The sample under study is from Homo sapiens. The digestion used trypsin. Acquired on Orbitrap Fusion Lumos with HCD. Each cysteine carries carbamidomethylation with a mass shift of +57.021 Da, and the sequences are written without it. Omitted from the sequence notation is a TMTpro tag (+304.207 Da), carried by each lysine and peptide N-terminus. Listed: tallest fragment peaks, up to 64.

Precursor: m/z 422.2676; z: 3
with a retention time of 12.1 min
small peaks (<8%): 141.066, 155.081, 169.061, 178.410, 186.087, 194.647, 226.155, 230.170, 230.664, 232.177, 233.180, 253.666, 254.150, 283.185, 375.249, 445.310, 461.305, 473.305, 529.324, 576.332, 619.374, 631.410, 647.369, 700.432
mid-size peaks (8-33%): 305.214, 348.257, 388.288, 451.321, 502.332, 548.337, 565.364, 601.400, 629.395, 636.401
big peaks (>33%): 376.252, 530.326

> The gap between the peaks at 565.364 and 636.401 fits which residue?
A residue mass of 71.037, that of alanine (A), matches the observed gap of 71.037.

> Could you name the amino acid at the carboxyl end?
Lysine [K].

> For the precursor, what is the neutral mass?
Neutral mass: 1263.781 Da; formula: (m/z − 1.00728) × 3.

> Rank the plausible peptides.
* APGVANK 0.99

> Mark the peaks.
155.081 [internal PG], 186.087 [internal AN], 254.150 [internal PGV], 283.185 [y2 2+], 305.214 [whole tag], 348.257 [a1], 376.252 [b1], 445.310 [a2], 451.321 [y1], 473.305 [b2], 502.332 [a3], 530.326 [b3], 548.337 [y2-NH3], 565.364 [y2], 601.400 [a4], 619.374 [y3-NH3], 629.395 [b4], 636.401 [y3], 700.432 [b5]

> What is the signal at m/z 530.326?
Identity of m/z 530.326: b3 - the first 3 residues (APG), charge 1+.